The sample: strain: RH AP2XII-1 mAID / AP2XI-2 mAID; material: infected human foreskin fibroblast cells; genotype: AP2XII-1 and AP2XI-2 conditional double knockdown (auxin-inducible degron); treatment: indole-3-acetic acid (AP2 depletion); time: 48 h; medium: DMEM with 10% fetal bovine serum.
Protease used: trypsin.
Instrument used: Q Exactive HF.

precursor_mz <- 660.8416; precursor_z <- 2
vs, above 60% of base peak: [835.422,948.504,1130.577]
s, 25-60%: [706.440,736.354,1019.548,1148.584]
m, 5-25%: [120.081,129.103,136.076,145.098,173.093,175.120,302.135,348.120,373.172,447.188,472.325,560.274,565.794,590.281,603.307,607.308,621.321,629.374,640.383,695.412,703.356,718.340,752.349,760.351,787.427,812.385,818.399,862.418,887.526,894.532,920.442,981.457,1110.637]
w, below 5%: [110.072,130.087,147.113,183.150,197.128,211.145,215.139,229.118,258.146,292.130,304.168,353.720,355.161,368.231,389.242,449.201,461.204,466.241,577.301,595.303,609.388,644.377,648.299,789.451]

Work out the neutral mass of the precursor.
1319.669 Da, i.e. (m/z − 1.00728) × 2.

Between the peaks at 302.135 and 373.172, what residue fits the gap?
The residue matching the gap of 71.037 is alanine (A), residue mass 71.037.

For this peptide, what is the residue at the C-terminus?
Lysine, i.e. K.

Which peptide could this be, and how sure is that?
TAEAIVEW[Dioxidation]IEK (90%)

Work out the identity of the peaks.
- y1-H2O, 129.103
- y1-NH3, 130.087
- a2, 145.098
- y1, 147.113
- b2, 173.093
- int. VE, 229.118
- y2-H2O, 258.146
- b3, 302.135
- int. EW[Dioxidation], 348.120
- b4-H2O, 355.161
- b4, 373.172
- y3, 389.242
- int. VEW[Dioxidation], 447.188
- int. EW[Dioxidation]I, 461.204
- y7-NH3++, 466.241
- int. IVEW[Dioxidation], 560.274
- y9-H2O++, 565.794
- y4-NH3, 590.281
- y4, 607.308
- y5-H2O, 718.340
- y5, 736.354
- y6-NH3, 818.399
- y6, 835.422
- y7, 948.504
- y8, 1019.548
- y9-H2O, 1130.577
- y9, 1148.584

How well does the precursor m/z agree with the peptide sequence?
The theoretical value, m/z 660.8377, yields a relative error of +5.9 ppm.

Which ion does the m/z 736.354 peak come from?
m/z 736.354 is due to y5, that is, the last 5 residues (EWIEK), charge 1+.